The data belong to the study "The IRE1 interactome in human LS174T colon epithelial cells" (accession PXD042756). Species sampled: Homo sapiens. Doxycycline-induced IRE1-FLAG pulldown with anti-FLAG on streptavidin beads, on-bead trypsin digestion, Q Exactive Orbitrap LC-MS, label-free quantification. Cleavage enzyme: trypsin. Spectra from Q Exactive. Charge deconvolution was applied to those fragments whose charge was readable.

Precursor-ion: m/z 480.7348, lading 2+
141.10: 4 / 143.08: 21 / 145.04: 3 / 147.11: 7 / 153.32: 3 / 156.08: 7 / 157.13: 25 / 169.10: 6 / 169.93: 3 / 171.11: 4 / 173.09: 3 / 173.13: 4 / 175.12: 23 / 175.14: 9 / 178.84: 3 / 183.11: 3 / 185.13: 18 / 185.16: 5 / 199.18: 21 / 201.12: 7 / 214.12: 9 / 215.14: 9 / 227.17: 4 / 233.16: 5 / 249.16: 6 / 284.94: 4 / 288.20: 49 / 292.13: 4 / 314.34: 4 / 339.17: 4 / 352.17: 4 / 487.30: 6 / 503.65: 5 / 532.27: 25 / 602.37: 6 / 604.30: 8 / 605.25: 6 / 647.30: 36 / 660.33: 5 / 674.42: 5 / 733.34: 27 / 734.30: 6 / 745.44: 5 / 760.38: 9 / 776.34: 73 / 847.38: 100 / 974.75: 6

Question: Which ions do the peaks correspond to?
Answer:
mz,ion
175.12,y1 +R
288.20,y2 +L
532.27,y4 +ED
647.30,y5 +D
776.34,y6 +E
847.38,y7 +A
185.13,b2 +IA
157.13,a2

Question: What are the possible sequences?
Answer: IAEDEDLR
Assignment confidence: near certain

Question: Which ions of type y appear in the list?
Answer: y1, y2, y4, y5, y6 and y7.

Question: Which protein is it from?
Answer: X-ray repair cross-complementing protein 6 (XRCC6, P12956), residues 223 to 230.